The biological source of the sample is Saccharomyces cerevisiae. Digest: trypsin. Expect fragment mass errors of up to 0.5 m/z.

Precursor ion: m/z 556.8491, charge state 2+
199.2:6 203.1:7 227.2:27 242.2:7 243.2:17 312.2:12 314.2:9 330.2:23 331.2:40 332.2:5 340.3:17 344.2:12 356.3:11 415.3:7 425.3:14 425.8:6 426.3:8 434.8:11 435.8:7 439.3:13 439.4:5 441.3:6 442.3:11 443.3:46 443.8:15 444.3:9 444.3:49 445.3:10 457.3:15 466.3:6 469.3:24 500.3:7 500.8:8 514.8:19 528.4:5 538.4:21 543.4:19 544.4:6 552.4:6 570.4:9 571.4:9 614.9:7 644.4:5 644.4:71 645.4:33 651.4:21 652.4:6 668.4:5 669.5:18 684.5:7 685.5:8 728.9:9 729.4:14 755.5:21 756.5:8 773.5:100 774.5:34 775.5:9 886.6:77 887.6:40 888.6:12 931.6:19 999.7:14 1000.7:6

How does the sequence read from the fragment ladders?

With m/z 556.8491 and charge 2+, the precursor has a neutral mass of 1111.684 Da.

Start at 19.018 (water plus a proton) and follow the y series from the C-terminus:
y2 203.1: +184.1 = maybe A + L/I, or P + S; order not shown
y3 331.2: +128.1 = K/Q
y4 444.3: +113.1 = L/I
y5 543.4: +99.1 = V
y6 644.4: +101.0 = T
y7 773.5: +129.1 = E
y8 886.6: +113.1 = L/I
y9 999.7: +113.1 = L/I
From the final y ion to the full peptide (MH+): 113.0 = L/I

b-ion ladder, read starting at the N-terminus, from a single proton (1.007):
b2 227.2: +226.2 = maybe E + P, or L/I + L/I; order not shown
b3 340.3: +113.1 = L/I
b4 469.3: +129.0 = E
b5 570.4: +101.1 = T
b6 669.5: +99.1 = V

Sequence with mass gaps: LLLETVL(K/Q){184.1}. I and L are not distinguished.

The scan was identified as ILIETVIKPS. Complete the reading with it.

184.1 Da is PS, whose residues add up to 184.085.
Whole peptide: calculated 1111.685 Da, measured 1111.684.

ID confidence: very high
Interpreted peaks: y2 = 203.1; y3 = 331.2; y4 = 444.3; y5 = 543.4; y6 = 644.4; y7 = 773.5; y8 = 886.6; y8++ = 443.8; y9 = 999.7; y9++ = 500.3; b2 = 227.2; b3 = 340.3; b4 = 469.3; b5 = 570.4; b6 = 669.5; y3-NH3 = 314.2; y7-H2O = 755.5; b5-H2O = 552.4; b6-H2O = 651.4; a2 = 199.2; a4 = 441.3; y4 isotope = 445.3; y5 isotope = 544.4; y6 isotope = 645.4; y7 isotope = 774.5; y8 isotope = 887.6; y9 isotope = 1000.7